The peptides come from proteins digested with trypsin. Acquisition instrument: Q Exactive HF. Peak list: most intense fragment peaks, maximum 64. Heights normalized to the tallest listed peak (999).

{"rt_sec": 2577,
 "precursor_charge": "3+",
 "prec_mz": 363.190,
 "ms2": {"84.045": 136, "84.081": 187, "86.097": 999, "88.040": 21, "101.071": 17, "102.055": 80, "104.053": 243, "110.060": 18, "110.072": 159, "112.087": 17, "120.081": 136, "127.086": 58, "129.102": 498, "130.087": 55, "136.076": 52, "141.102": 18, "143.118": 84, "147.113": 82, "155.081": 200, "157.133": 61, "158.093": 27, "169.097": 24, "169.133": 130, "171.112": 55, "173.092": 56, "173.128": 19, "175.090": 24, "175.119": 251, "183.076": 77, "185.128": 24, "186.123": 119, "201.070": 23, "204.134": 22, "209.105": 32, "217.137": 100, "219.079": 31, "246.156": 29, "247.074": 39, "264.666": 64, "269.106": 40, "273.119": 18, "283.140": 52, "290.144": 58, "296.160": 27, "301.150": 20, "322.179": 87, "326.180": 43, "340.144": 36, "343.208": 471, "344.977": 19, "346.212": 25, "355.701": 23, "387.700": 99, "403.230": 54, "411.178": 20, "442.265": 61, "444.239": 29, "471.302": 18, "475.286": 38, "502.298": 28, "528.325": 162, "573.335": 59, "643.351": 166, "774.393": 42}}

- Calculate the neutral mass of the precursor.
  A neutral mass of 1086.548 Da follows from (m/z − 1.00728) × 3.

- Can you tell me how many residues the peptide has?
  10 residues long.

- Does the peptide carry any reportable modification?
  No.

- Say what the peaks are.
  {"175.119": "y1 +R", "246.156": "y2 +A", "343.208": "y3 +P", "471.302": "y4 +K", "528.325": "y5 +G", "264.666": "y5++", "643.351": "y6 +D", "322.179": "y6++", "774.393": "y7 +M", "387.700": "y7++", "444.239": "y8++ +L", "158.093": "y1-NH3", "326.180": "y3-NH3", "183.076": "b2-H2O", "296.160": "b3-H2O", "102.055": "a1", "173.092": "a2", "141.102": "int PA-CO", "157.133": "int AL-CO", "169.097": "int PA", "185.128": "int AL", "186.123": "int GK", "219.079": "int MD-CO", "247.074": "int MD", "301.150": "int DGK", "84.045": "immonium E-H2O", "84.081": "immonium K-NH3", "86.097": "immonium L/I", "88.040": "immonium D", "104.053": "immonium M", "112.087": "immonium R-NH3"}

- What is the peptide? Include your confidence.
  EALMDGKPAR
Match probability: 99%

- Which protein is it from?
  Obg-like ATPase 1 (LOC100500688, K7L8F3), residues 224 to 233.

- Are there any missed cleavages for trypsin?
  None were missed.

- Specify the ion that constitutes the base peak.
  mz=86.097; ion=immonium L/I; description=the immonium ion of leucine or isoleucine

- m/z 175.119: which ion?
  The identity of the m/z 175.119 peak is y1: the last residue (R), charge 1+.